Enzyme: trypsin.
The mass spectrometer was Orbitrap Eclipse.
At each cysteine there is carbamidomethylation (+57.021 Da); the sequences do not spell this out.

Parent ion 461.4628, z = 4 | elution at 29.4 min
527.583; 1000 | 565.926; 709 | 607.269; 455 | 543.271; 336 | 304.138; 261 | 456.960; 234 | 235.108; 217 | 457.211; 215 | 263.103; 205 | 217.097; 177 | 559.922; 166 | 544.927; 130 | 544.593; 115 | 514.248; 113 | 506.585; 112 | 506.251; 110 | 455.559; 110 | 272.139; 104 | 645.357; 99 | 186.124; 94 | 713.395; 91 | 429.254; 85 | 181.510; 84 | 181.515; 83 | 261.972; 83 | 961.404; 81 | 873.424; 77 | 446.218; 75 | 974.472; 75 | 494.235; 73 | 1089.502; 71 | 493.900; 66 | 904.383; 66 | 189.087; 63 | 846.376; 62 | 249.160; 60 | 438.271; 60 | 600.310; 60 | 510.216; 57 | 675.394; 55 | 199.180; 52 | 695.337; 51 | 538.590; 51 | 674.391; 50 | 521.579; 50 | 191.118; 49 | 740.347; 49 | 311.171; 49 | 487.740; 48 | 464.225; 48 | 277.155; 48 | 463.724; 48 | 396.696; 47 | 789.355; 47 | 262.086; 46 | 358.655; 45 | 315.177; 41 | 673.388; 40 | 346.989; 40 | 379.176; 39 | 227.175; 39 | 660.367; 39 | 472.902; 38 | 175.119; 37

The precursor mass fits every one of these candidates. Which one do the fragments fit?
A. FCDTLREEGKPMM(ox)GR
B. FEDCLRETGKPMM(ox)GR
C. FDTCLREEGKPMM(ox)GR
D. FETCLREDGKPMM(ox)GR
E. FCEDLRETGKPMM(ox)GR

Option C, FDTCLREEGKPMM(ox)GR. Number of matched b and y ions: 7 for A, 7 for B, 11 for C, 7 for D and 7 for E.

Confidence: fairly confident, 90%
Alternative assignments: FDTCLREEGKPM(ox)MGR (doubtful, 10%)
Peak assignments for the leading candidate:
- 527.583: y13+++
- 565.926: y14+++
- 607.269: y5
- 543.271: y5-CH4SO
- 304.138: y5++
- 456.960: prec-H2O++++
- 235.108: a2
- 457.211: prec-NH3++++
- 263.103: b2
- 272.139: y5-CH4SO++
- 186.124: int(GK)
- 446.218: y4-CH4SO
- 494.235: y12+++ 13C
- 493.900: y12+++
- 510.216: y4
- 740.347: y12++
- 396.696: y7++
- 262.086: int(TC)
- 315.177: y3-CH4SO
- 379.176: y3
- 175.119: y1